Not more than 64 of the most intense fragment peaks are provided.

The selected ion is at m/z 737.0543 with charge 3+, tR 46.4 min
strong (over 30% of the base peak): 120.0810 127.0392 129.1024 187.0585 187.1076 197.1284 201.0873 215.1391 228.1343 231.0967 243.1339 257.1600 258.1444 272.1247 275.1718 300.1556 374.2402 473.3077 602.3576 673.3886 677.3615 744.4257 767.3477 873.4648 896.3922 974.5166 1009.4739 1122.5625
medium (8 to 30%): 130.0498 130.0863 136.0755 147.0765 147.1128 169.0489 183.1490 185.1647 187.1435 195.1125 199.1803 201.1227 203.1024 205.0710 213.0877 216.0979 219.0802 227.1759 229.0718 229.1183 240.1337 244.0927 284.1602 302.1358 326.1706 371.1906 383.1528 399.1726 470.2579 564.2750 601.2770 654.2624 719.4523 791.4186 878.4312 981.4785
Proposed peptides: {"MSNPSHIELILTEAAEVVQK": "99%"}
Modifications: none; Molecular formula: C96H161N25O32S; Mass error: -2.2 ppm; Share of listed intensity explained: 51%; Bonds covered: 15 of 19; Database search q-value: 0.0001; Observed mass: 2208.141 Da
Peaks accounted for: 129.1024 -> y1-H2O | 130.0863 -> y1-NH3 | 147.1128 -> y1 | 219.0802 -> b2 | 257.1600 -> y2-H2O | 258.1444 -> y2-NH3 | 272.1247 -> EAA internal | 275.1718 -> y2 | 300.1556 -> AEV internal | 302.1358 -> TEA internal | 371.1906 -> AAEV internal | 374.2402 -> y3 | 473.3077 -> y4 | 564.2750 -> PSHIE internal | 602.3576 -> y5 | 654.2624 -> b6 | 673.3886 -> y6 | 677.3615 -> PSHIEL internal | 744.4257 -> y7 | 767.3477 -> b7 | 873.4648 -> y8 | 896.3922 -> b8 | 974.5166 -> y9 | 981.4785 -> a9 | 1009.4739 -> b9 | 1122.5625 -> b10

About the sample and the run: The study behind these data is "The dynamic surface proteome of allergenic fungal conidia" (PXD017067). Sample conditions: organism: Alternaria alternata; material: resting conidia. The enzyme used for digestion was trypsin. What were the spectra measured on? Q Exactive.